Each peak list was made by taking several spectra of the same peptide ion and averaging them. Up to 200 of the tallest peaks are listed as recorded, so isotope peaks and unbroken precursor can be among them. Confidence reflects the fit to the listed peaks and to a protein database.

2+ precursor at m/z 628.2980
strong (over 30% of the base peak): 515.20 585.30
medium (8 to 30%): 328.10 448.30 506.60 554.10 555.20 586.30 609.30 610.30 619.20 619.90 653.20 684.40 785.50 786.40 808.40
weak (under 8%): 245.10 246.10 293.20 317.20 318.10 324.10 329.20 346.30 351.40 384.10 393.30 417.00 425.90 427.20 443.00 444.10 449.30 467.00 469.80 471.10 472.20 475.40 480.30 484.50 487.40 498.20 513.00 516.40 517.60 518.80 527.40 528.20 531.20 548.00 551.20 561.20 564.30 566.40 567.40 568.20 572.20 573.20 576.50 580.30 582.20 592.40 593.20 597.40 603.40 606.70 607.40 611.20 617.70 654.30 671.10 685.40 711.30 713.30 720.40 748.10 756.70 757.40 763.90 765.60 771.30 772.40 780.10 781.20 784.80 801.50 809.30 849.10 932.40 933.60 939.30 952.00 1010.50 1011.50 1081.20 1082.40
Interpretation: Q(-17.03)DPFTVHMAAR
Posterior probability: 99%
Lower-ranked matches: none
Molecular formula: C55H82N16O16S; Calculated mass: 1254.5815 Da; Intensity explained: 64%; Bond coverage: 8 of 10
Fragment assignments: 317.20 (y(3)); 324.10 (b(3)); 393.30 (y(7)^2); 448.30 (y(4)); 449.30 (y(4) isotope); 471.10 (b(4)); 472.20 (b(4) isotope); 515.20 (y(9)^2); 554.10 (b(5)-18); 572.20 (b(5)); 573.20 (b(5) isotope); 585.30 (y(5)); 586.30 (y(5) isotope); 619.20 (precursor-18^2); 653.20 (b(6)-18); 684.40 (y(6)); 685.40 (y(6) isotope); 785.50 (y(7)); 786.40 (y(7) isotope); 808.40 (b(7)); 809.30 (b(7) isotope); 939.30 (b(8)); 1010.50 (b(9))

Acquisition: Species: Rattus norvegicus. Precursor fragmentation: CID. Fragment tolerance: 0.5 m/z.